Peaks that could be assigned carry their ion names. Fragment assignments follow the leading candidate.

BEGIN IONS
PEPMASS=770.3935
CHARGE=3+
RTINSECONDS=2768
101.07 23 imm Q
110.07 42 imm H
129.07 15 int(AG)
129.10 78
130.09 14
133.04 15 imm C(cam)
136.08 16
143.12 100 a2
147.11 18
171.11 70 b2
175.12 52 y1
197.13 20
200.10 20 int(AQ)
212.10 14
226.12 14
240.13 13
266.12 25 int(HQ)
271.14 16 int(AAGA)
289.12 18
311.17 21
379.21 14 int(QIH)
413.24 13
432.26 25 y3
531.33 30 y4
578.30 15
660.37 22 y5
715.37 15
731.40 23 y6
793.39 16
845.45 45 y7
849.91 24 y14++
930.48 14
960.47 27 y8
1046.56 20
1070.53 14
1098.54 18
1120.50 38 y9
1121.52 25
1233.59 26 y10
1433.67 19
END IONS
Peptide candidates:
- VAAGAQIHQSLLC[Carbamidomethyl]DNAEVKER (prob. 99%)
Monoisotopic mass: 2308.1594 Da
Bonds covered: 11 of 20
Protein: Translation initiation factor eIF2B subunit epsilon (EIF2B5, Q13144)
Location: 402-422
Taxon: Homo sapiens
Residues whose order the peaks leave open: V1-A2, A3-I7, H8-L11, K19-E20

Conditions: The material is from Homo sapiens. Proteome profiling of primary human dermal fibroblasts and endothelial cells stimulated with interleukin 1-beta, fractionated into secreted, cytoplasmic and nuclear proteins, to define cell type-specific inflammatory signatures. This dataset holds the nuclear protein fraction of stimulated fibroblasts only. Experimental condition: material: fibroblast cells; treatment: interleukin 1-beta; extract: nuclear protein fraction; method: data-dependent LC-MS/MS, Q Exactive, label-free. Protease: trypsin. Fragmentation = HCD.